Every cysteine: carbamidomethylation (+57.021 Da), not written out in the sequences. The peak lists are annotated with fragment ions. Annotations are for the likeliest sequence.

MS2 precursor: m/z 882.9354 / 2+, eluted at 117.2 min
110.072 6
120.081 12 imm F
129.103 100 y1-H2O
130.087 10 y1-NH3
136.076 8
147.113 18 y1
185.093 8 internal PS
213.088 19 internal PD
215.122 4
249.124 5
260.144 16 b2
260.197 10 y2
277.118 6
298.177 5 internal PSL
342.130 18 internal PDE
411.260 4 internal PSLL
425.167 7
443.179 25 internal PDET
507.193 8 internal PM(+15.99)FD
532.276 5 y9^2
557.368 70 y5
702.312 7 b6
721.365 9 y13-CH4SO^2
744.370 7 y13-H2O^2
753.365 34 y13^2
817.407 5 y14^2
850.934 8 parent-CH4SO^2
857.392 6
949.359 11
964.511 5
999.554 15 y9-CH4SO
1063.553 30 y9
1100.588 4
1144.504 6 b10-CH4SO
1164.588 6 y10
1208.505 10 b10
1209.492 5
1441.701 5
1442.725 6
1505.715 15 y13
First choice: MKPDETPM(+15.99)FDPSLLK
Match probability: 99%
Chemical formula: C78H125N17O25S2
Calculated monoisotopic mass: 1763.8474 Da
Precursor mass error: +5.0 ppm
Intensity explained: 86%
Source protein: Glucosamine 6-phosphate N-acetyltransferase (GNPNAT1, Q96EK6)
Residues: 1-15

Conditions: The sample is from Homo sapiens. Sample conditions: method: Q Exactive, LC-MS/MS. Cleavage enzyme: trypsin. Fragmentation mode: HCD.